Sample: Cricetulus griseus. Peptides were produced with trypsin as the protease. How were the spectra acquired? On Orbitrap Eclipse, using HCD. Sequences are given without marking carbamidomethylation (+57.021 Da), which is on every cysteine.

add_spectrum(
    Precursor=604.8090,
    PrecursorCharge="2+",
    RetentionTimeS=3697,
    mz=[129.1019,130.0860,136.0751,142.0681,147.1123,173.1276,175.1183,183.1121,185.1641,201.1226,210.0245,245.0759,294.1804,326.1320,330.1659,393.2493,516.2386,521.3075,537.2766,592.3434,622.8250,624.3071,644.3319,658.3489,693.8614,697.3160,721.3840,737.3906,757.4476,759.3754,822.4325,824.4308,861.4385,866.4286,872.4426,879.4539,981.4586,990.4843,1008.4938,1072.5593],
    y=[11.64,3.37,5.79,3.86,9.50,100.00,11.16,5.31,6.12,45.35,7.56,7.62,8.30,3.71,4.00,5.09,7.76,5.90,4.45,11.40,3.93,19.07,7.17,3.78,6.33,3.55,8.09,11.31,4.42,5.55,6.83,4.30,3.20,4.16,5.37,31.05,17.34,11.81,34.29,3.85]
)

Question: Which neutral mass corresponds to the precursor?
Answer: Multiplying (m/z − 1.00728) by 2 gives a neutral mass of 1207.603 Da.

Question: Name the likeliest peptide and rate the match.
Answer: SLEGTEAQVFK, 0.99

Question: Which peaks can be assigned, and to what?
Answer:
| m/z | ion |
|---|---|
| 173.1276 | a2 |
| 201.1226 | b2 |
| 1008.4938 | y9 |
| 879.4539 | y8 |
| 990.4843 | y9-H2O |
| 129.1019 | y1-H2O |
| 592.3434 | y5 |
| 147.1123 | y1 |
| 294.1804 | y2 |
| 721.3840 | y6 |
| 822.4325 | y7 |
| 521.3075 | y4 |
| 183.1121 | b2-H2O |
| 393.2493 | y3 |
| 330.1659 | b3 |
| 130.0860 | y1-NH3 |
| 861.4385 | y8-H2O |
Further peaks fit a co-eluting peptide: EVDELSQSFR (2+, m/z 605.28): y1 175.1183, y4 537.2766, y5 624.3071, y6 737.3906, y7 866.4286, y8 981.4586